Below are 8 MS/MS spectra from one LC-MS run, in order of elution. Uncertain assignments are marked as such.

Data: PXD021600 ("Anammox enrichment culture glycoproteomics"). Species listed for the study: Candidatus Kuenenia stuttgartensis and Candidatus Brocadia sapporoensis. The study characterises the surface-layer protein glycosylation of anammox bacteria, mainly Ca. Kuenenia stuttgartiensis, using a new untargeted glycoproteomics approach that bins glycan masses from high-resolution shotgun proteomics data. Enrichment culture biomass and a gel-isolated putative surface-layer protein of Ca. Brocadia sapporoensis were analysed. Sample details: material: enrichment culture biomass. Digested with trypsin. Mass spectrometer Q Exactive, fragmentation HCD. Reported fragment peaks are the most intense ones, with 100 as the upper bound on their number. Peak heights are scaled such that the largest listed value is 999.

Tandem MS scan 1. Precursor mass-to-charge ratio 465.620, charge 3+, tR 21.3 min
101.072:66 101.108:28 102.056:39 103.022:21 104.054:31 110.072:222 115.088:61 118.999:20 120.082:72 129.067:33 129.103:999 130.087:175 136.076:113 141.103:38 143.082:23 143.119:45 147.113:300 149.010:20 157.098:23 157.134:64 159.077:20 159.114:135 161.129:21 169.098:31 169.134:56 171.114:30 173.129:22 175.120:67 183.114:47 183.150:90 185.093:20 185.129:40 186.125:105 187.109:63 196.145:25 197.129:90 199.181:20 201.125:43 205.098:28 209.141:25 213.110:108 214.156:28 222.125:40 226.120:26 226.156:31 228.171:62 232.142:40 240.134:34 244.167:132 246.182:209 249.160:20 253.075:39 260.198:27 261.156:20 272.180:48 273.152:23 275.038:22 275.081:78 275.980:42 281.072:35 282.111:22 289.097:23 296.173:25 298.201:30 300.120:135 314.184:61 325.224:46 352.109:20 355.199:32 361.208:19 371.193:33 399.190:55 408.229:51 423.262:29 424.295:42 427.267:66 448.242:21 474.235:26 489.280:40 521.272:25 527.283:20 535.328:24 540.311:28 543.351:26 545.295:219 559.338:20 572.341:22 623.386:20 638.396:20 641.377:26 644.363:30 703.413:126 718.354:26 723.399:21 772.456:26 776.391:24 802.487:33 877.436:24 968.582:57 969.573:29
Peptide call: IGKQPVKVPSDVK - 0.99
Chemical formula: C63H111N17O18
Intensity explained: 47%
Annotation:
| m/z | ion |
|---|---|
| 147.113 | y1 |
| 246.182 | y2 |
| 361.208 | y3 |
| 448.242 | y4 |
| 545.295 | y5 |
| 273.152 | y5++ |
| 644.363 | y6 |
| 772.456 | y7 |
| 968.582 | y9 |
| 641.377 | y12++ |
| 171.114 | b2 |
| 427.267 | b4 |
| 623.386 | b6 |
| 129.103 | y1-H2O |
| 130.087 | y1-NH3 |
| 228.171 | y2-H2O |
| 527.283 | y5-H2O |
| 540.311 | y10-NH3++ |
| 141.103 | b3-H2O++ |
| 143.119 | a2 |
| 282.111 | internal PSD-H2O |
| 300.120 | internal PSD |
| 314.184 | internal GKQ |
| 325.224 | internal PVK |
| 399.190 | internal VPSD |
| 424.295 | internal PVKV |
| 101.072 | imm(Q) |
| 101.108 | imm(K) |

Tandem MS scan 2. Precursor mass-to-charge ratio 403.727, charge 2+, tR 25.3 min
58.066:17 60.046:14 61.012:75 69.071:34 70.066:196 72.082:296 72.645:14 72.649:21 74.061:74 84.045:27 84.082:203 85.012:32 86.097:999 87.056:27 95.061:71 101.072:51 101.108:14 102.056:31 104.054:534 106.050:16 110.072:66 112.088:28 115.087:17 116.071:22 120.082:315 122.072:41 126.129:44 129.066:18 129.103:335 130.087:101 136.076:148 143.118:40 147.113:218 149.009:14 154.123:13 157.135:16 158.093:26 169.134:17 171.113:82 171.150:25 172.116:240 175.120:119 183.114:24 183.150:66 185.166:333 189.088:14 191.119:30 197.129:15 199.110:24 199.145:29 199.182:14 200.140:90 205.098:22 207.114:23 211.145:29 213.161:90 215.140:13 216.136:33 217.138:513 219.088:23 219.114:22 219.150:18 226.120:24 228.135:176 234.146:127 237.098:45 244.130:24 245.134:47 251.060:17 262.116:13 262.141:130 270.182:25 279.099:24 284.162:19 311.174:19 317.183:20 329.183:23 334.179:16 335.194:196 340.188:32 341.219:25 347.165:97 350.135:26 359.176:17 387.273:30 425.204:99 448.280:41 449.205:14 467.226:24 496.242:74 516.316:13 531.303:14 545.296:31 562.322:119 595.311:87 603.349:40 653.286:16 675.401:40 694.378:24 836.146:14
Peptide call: MLNITSK - 0.99
Chemical formula: C34H63N9O11S
Intensity explained: 48%
Annotation:
| m/z | ion |
|---|---|
| 147.113 | y1 |
| 234.146 | y2 |
| 335.194 | y3 |
| 448.280 | y4 |
| 562.322 | y5 |
| 675.401 | y6 |
| 245.134 | b2 |
| 359.176 | b3 |
| 129.103 | y1-H2O |
| 130.087 | y1-NH3 |
| 216.136 | y2-H2O |
| 317.183 | y3-H2O |
| 545.296 | y5-NH3 |
| 217.138 | a2 |
| 311.174 | internal NIT-H2O |
| 329.183 | internal NIT |
| 341.219 | internal LNI |
| 60.046 | imm(S) |
| 74.061 | imm(T) |
| 84.082 | imm(K-NH3) |
| 86.097 | imm(L/I) |
| 87.056 | imm(N) |
| 101.108 | imm(K) |
| 104.054 | imm(M) |
Likely also present: IVVAYDK (2+), giving b2 213.161, y2 262.141, y3 425.204, y4 496.242, y5 595.311, y6 694.378

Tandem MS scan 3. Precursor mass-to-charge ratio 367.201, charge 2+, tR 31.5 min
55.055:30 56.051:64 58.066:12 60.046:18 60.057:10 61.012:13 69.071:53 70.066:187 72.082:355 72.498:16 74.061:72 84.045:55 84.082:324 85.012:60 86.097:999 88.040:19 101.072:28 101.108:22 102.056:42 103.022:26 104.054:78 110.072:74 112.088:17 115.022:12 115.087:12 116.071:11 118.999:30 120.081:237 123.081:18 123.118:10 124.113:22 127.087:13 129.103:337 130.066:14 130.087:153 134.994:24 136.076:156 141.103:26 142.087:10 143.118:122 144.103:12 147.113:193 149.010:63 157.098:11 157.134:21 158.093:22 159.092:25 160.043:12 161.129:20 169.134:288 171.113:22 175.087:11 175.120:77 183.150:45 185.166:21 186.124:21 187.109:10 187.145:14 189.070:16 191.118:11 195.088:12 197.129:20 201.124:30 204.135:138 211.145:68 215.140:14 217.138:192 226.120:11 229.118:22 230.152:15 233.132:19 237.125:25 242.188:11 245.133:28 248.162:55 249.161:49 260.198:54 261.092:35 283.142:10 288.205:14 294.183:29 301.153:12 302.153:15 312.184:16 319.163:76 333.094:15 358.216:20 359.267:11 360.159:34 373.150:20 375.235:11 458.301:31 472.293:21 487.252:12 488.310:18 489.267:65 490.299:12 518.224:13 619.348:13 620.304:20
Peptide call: IMGIDGK - 0.50; alternatively IMGLDGK - 0.50
Annotation for the first candidate:
| m/z | ion |
|---|---|
| 147.113 | y1 |
| 204.135 | y2 |
| 319.163 | y3 |
| 489.267 | y5 |
| 620.304 | y6 |
| 245.133 | b2 |
| 302.153 | b3 |
| 129.103 | y1-H2O |
| 130.087 | y1-NH3 |
| 186.124 | y2-H2O |
| 187.109 | y2-NH3 |
| 301.153 | y3-H2O |
| 217.138 | a2 |
| 84.082 | imm(K-NH3) |
| 86.097 | imm(L/I) |
| 88.040 | imm(D) |
| 101.108 | imm(K) |
| 104.054 | imm(M) |

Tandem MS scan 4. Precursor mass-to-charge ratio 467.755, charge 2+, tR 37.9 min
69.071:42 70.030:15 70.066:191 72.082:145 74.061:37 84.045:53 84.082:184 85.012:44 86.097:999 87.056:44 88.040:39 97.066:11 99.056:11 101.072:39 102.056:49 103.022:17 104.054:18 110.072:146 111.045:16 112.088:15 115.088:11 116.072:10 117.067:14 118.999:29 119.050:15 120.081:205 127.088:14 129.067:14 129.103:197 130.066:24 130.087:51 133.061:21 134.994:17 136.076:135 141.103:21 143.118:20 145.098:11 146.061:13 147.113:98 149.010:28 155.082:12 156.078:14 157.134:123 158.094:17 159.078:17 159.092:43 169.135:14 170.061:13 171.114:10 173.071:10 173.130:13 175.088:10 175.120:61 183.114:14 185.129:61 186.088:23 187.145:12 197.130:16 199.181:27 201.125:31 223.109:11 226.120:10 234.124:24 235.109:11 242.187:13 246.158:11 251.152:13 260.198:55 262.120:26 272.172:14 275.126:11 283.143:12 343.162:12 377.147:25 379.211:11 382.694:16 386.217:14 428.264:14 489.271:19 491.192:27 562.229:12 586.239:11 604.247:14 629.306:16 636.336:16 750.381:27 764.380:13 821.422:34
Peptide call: IANFNDIK - 0.99
Chemical formula: C42H67N11O13
Intensity explained: 57%
Annotation:
| m/z | ion |
|---|---|
| 147.113 | y1 |
| 260.198 | y2 |
| 489.271 | y4 |
| 636.336 | y5 |
| 750.381 | y6 |
| 821.422 | y7 |
| 185.129 | b2 |
| 129.103 | y1-H2O |
| 130.087 | y1-NH3 |
| 242.187 | y2-H2O |
| 157.134 | a2 |
| 158.094 | internal AN-CO |
| 186.088 | internal AN |
| 234.124 | internal NF-CO |
| 262.120 | internal NF |
| 343.162 | internal NDI |
| 377.147 | internal FND |
| 491.192 | internal NFND |
| 84.082 | imm(K-NH3) |
| 86.097 | imm(L/I) |
| 87.056 | imm(N) |
| 88.040 | imm(D) |
| 120.081 | imm(F) |

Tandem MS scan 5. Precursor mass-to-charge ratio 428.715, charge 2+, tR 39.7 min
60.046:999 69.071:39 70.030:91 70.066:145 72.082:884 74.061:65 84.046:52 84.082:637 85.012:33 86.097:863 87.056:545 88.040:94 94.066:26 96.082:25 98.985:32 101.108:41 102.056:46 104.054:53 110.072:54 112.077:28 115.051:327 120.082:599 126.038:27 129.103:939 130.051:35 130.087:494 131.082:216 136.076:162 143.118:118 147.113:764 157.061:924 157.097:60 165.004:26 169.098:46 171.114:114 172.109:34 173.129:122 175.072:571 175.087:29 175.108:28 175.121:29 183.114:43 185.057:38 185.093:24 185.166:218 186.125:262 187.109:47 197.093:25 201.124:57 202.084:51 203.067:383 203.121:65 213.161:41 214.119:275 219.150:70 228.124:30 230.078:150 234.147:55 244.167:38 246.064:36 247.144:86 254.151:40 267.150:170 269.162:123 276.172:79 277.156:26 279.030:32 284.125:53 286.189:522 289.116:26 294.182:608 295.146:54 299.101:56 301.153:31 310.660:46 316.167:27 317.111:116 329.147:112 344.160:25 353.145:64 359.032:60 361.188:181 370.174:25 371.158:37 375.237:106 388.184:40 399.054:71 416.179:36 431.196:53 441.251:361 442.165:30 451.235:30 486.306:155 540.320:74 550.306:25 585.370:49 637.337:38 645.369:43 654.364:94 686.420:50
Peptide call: SDNVFFK - 0.99
Chemical formula: C40H57N9O12
Intensity explained: 55%
Annotation:
| m/z | ion |
|---|---|
| 147.113 | y1 |
| 294.182 | y2 |
| 441.251 | y3 |
| 540.320 | y4 |
| 654.364 | y5 |
| 203.067 | b2 |
| 317.111 | b3 |
| 416.179 | b4 |
| 129.103 | y1-H2O |
| 130.087 | y1-NH3 |
| 276.172 | y2-H2O |
| 277.156 | y2-NH3 |
| 637.337 | y5-NH3 |
| 185.057 | b2-H2O |
| 299.101 | b3-H2O |
| 60.046 | a1 |
| 175.072 | a2 |
| 289.116 | a3 |
| 388.184 | a4 |
| 329.147 | internal DNV |
| 361.188 | internal NVF |
| 72.082 | imm(V) |
| 84.082 | imm(K-NH3) |
| 87.056 | imm(N) |
| 88.040 | imm(D) |
| 101.108 | imm(K) |
| 120.082 | imm(F) |

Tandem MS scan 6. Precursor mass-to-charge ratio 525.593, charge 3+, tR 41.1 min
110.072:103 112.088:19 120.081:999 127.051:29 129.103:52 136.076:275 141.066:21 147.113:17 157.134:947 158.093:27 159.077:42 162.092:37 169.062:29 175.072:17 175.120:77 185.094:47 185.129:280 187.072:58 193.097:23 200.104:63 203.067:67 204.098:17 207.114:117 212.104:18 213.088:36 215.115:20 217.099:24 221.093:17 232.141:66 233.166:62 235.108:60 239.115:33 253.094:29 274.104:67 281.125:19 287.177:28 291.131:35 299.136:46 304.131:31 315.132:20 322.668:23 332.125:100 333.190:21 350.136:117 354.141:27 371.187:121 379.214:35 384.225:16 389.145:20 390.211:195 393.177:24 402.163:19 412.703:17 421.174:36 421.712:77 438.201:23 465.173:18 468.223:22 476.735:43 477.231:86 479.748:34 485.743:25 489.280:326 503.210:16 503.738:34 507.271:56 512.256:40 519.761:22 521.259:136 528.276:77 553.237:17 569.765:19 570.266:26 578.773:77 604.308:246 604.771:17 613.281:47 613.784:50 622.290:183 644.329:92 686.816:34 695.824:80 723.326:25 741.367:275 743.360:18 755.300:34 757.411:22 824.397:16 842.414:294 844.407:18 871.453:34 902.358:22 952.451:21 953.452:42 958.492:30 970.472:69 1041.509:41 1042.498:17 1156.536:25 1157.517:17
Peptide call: ALFSDAQTHDVGTGR - 0.99
Chemical formula: C66H103N21O24
Intensity explained: 79%
Annotation:
| m/z | ion |
|---|---|
| 175.120 | y1 |
| 232.141 | y2 |
| 333.190 | y3 |
| 390.211 | y4 |
| 489.280 | y5 |
| 604.308 | y6 |
| 741.367 | y7 |
| 371.187 | y7++ |
| 842.414 | y8 |
| 421.712 | y8++ |
| 970.472 | y9 |
| 485.743 | y9++ |
| 1041.509 | y10 |
| 521.259 | y10++ |
| 1156.536 | y11 |
| 578.773 | y11++ |
| 622.290 | y12++ |
| 695.824 | y13++ |
| 185.129 | b2 |
| 158.093 | y1-NH3 |
| 215.115 | y2-NH3 |
| 824.397 | y8-H2O |
| 412.703 | y8-H2O++ |
| 476.735 | y9-H2O++ |
| 512.256 | y10-H2O++ |
| 569.765 | y11-H2O++ |
| 686.816 | y13-H2O++ |
| 743.360 | y14-H2O++ |
| 953.452 | b9-H2O |
| 477.231 | b9-H2O++ |
| 613.281 | b12-NH3++ |
| 157.134 | a2 |
| 141.066 | internal GT-H2O |
| 159.077 | internal GT |
| 175.072 | internal SD-CO |
| 187.072 | internal DA |
| 200.104 | internal AQ |
| 203.067 | internal SD |
| 207.114 | internal FS-CO |
| 217.099 | internal FS-H2O |
| 235.108 | internal FS |
| 239.115 | internal TH |
| 253.094 | internal HD |
| 274.104 | internal SDA |
| 315.132 | internal DAQ |
| 332.125 | internal FSD-H2O |
| 350.136 | internal FSD |
| 354.141 | internal THD |
| 402.163 | internal SDAQ |
| 421.174 | internal FSDA |
| 110.072 | imm(H) |
| 112.088 | imm(R-NH3) |
| 120.081 | imm(F) |
| 570.266 | y11-H2O++ 13C |
| 613.784 | b12-NH3++ 13C |

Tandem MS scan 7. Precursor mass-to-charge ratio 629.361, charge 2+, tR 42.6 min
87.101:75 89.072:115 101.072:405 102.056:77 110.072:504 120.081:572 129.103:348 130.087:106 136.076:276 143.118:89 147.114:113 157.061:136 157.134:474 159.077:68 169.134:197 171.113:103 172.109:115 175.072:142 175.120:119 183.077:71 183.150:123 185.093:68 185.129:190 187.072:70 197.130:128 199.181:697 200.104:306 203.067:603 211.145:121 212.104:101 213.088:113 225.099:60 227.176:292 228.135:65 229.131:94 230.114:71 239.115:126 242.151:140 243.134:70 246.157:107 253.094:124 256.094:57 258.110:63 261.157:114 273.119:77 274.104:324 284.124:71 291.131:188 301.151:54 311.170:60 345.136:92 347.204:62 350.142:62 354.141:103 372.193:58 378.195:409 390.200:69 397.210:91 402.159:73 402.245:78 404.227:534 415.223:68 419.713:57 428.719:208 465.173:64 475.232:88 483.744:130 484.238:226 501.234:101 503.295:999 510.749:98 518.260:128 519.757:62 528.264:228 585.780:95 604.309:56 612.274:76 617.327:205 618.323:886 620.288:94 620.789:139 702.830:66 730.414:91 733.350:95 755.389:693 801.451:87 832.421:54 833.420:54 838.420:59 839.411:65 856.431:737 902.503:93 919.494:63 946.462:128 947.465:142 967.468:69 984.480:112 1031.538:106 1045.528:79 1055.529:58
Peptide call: ILETAIVQENK - 0.90
Chemical formula: C55H96N14O19
Intensity explained: 18%
Annotation:
| m/z | ion |
|---|---|
| 147.114 | y1 |
| 261.157 | y2 |
| 390.200 | y3 |
| 518.260 | y4 |
| 617.327 | y5 |
| 730.414 | y6 |
| 801.451 | y7 |
| 902.503 | y8 |
| 1031.538 | y9 |
| 227.176 | b2 |
| 129.103 | y1-H2O |
| 130.087 | y1-NH3 |
| 372.193 | y3-H2O |
| 501.234 | y4-NH3 |
| 199.181 | a2 |
| 101.072 | imm(Q) |
| 102.056 | imm(E) |
Likely also present: LPVNVESDQVR (2+), giving y1 175.120, b2 211.145, y3 402.245, y5 604.309, y6 733.350, y7 832.421, y8 946.462, y9 1045.528

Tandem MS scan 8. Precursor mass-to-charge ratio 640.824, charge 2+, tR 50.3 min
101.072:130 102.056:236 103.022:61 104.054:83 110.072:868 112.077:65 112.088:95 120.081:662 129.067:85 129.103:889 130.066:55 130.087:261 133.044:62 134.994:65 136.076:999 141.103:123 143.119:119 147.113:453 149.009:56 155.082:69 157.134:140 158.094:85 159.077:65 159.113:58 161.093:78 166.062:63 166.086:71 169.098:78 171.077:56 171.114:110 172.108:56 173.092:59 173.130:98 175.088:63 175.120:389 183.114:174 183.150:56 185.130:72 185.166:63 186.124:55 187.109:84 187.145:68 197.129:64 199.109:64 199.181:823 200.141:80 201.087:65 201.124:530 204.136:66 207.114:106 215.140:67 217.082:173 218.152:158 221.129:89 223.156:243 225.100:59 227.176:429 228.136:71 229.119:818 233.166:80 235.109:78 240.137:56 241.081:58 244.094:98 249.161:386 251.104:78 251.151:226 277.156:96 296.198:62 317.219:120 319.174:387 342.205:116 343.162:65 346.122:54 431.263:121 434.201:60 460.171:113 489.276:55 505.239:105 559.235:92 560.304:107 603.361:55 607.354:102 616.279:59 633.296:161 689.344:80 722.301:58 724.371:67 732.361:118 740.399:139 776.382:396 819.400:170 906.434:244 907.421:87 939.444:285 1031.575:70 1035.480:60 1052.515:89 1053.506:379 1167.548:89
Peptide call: IDIYSEENVAK - 0.99
Chemical formula: C56H89N13O21
Intensity explained: 36%
Annotation:
| m/z | ion |
|---|---|
| 147.113 | y1 |
| 218.152 | y2 |
| 317.219 | y3 |
| 431.263 | y4 |
| 560.304 | y5 |
| 689.344 | y6 |
| 776.382 | y7 |
| 939.444 | y8 |
| 1052.515 | y9 |
| 1167.548 | y10 |
| 229.119 | b2 |
| 342.205 | b3 |
| 129.103 | y1-H2O |
| 130.087 | y1-NH3 |
| 200.141 | y2-H2O |
| 201.124 | a2 |
| 343.162 | internal ENV |
| 460.171 | internal SEEN |
| 102.056 | imm(E) |
| 136.076 | imm(Y) |